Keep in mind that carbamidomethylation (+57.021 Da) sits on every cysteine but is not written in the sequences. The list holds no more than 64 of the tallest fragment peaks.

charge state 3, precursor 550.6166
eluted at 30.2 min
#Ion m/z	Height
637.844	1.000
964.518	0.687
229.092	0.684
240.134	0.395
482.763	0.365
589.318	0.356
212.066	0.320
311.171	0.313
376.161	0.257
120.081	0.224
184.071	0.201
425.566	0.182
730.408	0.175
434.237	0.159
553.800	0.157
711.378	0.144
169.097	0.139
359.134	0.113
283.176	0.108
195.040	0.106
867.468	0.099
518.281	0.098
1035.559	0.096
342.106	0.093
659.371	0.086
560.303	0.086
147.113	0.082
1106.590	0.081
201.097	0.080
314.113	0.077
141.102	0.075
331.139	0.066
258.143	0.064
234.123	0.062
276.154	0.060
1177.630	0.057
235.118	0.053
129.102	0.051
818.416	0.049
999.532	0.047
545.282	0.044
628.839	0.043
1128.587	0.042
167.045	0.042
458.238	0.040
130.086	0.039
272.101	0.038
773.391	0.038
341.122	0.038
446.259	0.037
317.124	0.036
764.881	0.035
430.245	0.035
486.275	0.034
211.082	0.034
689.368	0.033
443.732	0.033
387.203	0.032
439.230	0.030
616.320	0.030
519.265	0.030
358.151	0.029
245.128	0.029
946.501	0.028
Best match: NNFPAAAPHAVNGLEK - near certain, 99%
Formula: C73H112N22O22
Monoisotopic mass: 1648.8322 Da
Explained intensity: 84%
Bonds covered: 13 of 15
Observed mass: 1648.828 Da
Order taken from the database: G13-L14
Peak assignments:
147.113 → y1
276.154 → y2
446.259 → y4
560.303 → y5
659.371 → y6
730.408 → y7
867.468 → y8
434.237 → y8^2
964.518 → y9
482.763 → y9^2
1035.559 → y10
518.281 → y10^2
1106.590 → y11
553.800 → y11^2
1177.630 → y12
589.318 → y12^2
637.844 → y13^2
425.566 → y13^3
711.378 → y14^2
229.092 → b2
376.161 → b3
129.102 → y1-18
130.086 → y1-17
258.143 → y2-18
946.501 → y9-18
545.282 → y11-17^2
628.839 → y13-18^2
211.082 → b2-18
212.066 → b2-17
358.151 → b3-18
359.134 → b3-17
201.097 → a2
141.102 → internal PA-28
169.097 → internal PA
235.118 → internal PH
240.134 → internal PAA
245.128 → internal FP
311.171 → internal PAAA
387.203 → internal FPAA
519.265 → internal PHAVN
120.081 → imm F

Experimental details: Recorded for this sample: run type: standard. Fragmentation mode: HCD. Sample: chemically synthesised peptides.